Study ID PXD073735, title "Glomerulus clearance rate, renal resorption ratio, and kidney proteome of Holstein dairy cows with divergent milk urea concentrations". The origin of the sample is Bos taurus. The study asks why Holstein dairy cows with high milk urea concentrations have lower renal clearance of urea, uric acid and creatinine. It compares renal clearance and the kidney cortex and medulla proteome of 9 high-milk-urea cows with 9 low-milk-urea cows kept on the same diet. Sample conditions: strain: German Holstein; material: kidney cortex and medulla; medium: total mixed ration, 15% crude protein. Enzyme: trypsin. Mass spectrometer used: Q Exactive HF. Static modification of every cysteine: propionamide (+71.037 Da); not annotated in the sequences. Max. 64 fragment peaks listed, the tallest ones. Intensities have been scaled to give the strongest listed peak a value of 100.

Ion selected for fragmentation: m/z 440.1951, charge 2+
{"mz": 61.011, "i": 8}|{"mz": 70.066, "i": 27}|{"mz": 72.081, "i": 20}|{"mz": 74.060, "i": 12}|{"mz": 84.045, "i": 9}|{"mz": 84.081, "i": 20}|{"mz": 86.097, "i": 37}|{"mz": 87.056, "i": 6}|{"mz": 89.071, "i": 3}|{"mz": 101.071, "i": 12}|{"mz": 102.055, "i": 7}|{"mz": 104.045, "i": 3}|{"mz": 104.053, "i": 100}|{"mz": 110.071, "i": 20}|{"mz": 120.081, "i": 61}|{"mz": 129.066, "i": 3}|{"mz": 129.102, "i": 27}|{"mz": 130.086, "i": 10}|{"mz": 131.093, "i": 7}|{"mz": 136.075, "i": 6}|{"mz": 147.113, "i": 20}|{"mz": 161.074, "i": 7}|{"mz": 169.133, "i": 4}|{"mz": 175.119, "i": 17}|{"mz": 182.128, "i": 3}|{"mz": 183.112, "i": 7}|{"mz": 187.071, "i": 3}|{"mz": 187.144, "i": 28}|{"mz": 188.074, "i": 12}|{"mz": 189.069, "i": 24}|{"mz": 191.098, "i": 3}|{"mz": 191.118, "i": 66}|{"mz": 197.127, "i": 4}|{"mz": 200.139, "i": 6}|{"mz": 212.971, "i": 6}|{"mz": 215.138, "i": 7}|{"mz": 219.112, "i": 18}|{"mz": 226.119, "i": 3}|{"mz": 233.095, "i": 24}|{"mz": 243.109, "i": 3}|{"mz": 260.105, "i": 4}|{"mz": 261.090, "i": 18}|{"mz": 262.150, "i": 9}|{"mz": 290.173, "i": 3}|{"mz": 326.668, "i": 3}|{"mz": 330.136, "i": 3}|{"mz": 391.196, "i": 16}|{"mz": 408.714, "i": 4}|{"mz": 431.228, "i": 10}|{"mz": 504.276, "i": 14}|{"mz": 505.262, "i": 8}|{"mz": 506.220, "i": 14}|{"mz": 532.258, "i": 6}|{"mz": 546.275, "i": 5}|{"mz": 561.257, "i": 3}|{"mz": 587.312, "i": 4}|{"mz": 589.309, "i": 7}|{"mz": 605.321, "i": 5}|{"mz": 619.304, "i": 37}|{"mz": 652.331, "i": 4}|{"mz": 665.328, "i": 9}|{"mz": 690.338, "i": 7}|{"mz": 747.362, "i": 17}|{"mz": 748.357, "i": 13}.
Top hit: MEIDESR (fairly confident, 90%)
Explained intensity: 34%
Cleavages seen: 6 of 6
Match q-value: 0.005
Organism: Bos taurus
Annotation:
| m/z | ion |
|---|---|
| 175.119 | y1 |
| 262.150 | y2 |
| 391.196 | y3 |
| 506.220 | y4 |
| 619.304 | y5 |
| 748.357 | y6 |
| 261.090 | b2 |
| 233.095 | a2 |
| 84.045 | Imm-E-H2O |
| 86.097 | Imm-L/I |
| 102.055 | Imm-E |
| 104.053 | Imm-M |